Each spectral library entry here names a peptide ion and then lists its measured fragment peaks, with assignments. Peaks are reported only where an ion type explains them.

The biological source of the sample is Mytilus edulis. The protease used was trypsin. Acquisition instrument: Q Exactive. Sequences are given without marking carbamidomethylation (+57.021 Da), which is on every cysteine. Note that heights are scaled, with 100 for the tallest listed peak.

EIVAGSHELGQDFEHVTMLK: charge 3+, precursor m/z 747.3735
- 1546.740,11% [y13]
- 1417.709,18% [y12]
- 1304.623,37% [y11]
- 1236.579,26% [b12]
- 1004.505,51% [y8]
- 949.955,29% [y17++]
- 914.439,11% [y16++]
- 842.405,18% [y14++]
- 728.409,20% [y6]
- 694.347,20% [b7]
- 492.285,30% [y4]
- 300.155,21% [internal ELG]
- 243.134,37% [b2]
- 215.138,100% [a2]
Estimated confidence: 99%

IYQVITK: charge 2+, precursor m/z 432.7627
- 751.434,11% [y6]
- 588.371,8% [y5]
- 571.341,8% [y5-NH3]
- 570.359,4% [y5-H2O]
- 460.315,6% [y4]
- 391.197,11% [internal YQV]
- 361.244,10% [y3]
- 292.129,12% [internal YQ]
- 249.160,18% [a2]
- 248.160,12% [y2]
- 228.134,6% [internal QV]
- 200.139,4% [internal QV-CO]
- 147.113,15% [y1]
- 136.076,42% [Imm-Y]
- 130.086,10% [y1-NH3]
- 129.102,23% [y1-H2O]
- 101.071,5% [Imm-Q]
- 86.097,100% [Imm-L/I]
- 84.081,18% [Imm-K-NH3]
- 84.045,10% [Imm-Q-NH3]
- 74.061,12% [Imm-T]
- 72.081,29% [Imm-V]
Estimated confidence: 99%

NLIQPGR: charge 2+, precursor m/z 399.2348
- 457.250,10% [y4]
- 440.222,5% [y4-NH3]
- 329.192,15% [y3]
- 312.166,5% [y3-NH3]
- 228.134,17% [b2]
- 211.107,14% [b2-NH3]
- 200.139,33% [a2]
- 175.119,13% [y1]
- 101.071,5% [Imm-Q]
- 87.055,5% [a1]
- 86.097,100% [Imm-L/I]
- 84.045,9% [Imm-Q-NH3]
- 70.065,29% [Imm-P]
Estimated confidence: 90%